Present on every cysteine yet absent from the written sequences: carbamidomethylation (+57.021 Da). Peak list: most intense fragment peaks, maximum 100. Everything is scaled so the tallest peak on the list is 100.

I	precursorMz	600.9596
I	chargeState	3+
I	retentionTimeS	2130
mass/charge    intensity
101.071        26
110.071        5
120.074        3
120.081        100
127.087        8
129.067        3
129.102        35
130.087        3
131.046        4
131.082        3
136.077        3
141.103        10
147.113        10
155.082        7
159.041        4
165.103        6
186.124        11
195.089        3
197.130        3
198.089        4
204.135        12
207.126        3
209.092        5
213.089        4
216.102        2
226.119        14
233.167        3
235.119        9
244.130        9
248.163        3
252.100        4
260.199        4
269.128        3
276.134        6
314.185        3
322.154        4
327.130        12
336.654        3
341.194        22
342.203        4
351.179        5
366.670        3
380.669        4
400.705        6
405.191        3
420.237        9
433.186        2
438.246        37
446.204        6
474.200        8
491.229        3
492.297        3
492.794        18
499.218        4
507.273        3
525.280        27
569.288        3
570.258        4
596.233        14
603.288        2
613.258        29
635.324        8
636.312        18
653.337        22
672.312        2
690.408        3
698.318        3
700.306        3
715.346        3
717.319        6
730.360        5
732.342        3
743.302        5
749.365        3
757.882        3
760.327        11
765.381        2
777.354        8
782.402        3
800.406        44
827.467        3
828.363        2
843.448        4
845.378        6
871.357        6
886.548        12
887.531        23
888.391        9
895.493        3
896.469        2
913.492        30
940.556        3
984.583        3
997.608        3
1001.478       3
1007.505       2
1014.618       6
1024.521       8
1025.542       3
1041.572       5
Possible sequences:
- [Carbamyl]-DKPDNFQLFQSPHGK (0.85)
PTMs: carbamylation on the N-terminus | Mass error: -1.2 ppm | Bonds covered: 13 of 14 | Order taken from the database: P3-D4
Assigned peaks: Q immonium 101.071, H immonium 110.071, F immonium 120.081, y1-H2O 129.102, y1-NH3 130.087, a1 131.046, y1 147.113, b1 159.041, y2-H2O 186.124, int HG 195.089, y2 204.135, int PH-CO 207.126, int PD 213.089, int PH 235.119, b2-H2O 269.128, int FQ 276.134, int SPH 322.154, int PDN 327.130, y3 341.194, b6^2 380.669, y7^2 400.705, y4-H2O 420.237, y4 438.246, int PDNF 474.200, b4 499.218, y5-H2O 507.273, y5 525.280, b5-NH3 596.233, b5 613.258, y6-H2O 635.324, y6-NH3 636.312, y6 653.337, int PDNFQL 715.346, b6-NH3 743.302, y13-NH3^2 749.365, y13^2 757.882, b6 760.327, y7-H2O 782.402, y7 800.406, b7-NH3 871.357, b7 888.391, y8-NH3 896.469, y8 913.492, b8 1001.478, y9-NH3 1024.521

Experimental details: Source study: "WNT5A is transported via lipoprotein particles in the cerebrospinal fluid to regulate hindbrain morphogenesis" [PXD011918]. In terms of species, the sample is from Rattus norvegicus. On-bead trypsin digestion of pull-downs, nanoLC (C18, 1 or 2 h gradient) on Orbitrap Elite, HCD top10 data-dependent acquisition, label-free quantification. The digesting enzyme was trypsin. Acquired on LTQ Orbitrap Elite.